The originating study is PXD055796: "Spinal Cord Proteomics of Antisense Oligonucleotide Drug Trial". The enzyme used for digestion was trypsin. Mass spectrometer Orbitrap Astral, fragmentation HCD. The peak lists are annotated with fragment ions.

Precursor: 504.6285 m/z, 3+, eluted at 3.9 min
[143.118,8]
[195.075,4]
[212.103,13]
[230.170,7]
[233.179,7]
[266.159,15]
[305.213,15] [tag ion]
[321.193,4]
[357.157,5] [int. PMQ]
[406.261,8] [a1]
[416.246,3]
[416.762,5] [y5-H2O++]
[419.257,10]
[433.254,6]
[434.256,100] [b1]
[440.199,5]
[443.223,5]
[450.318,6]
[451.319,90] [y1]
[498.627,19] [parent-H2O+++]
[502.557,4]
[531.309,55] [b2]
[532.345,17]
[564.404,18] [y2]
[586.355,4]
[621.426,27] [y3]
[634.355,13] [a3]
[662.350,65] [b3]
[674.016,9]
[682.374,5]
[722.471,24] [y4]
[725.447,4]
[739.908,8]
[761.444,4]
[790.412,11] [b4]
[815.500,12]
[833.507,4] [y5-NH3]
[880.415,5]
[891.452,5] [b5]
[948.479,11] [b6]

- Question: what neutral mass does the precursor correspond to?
  Mass (neutral) 1510.864 Da, computed as (m/z − 1.00728) × 3.

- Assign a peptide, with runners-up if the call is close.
  (tmtpro)-EPMQTGIK(tmtpro), very high, 99%

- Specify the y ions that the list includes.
  y1, y2, y3 and y4.